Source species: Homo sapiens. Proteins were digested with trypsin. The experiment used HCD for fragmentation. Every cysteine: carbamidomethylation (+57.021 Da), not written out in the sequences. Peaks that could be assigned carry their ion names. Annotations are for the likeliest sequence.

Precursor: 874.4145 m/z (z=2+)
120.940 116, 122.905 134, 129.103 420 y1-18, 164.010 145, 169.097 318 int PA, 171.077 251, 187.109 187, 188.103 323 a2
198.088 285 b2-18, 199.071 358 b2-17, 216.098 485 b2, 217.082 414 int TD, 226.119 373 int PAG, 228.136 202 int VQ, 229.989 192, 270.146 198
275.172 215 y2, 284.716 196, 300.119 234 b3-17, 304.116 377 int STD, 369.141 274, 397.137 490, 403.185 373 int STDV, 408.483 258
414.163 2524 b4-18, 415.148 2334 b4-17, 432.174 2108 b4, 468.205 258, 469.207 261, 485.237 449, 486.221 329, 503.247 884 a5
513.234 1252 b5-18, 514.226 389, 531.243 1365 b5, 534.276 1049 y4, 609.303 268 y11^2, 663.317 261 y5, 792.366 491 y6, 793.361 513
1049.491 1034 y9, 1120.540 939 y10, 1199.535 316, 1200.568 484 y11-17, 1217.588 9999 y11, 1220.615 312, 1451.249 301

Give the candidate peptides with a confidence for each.
QSTDVPAGTVEECVQK (99%)

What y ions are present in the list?
y2, y4, y5, y6, y9, y10 and y11.

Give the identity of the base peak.
The peak at m/z 1217.588 is assigned to y11, which represents the last 11 residues (PAGTVEECVQK), charge 1+.

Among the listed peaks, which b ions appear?
b2, b4 and b5.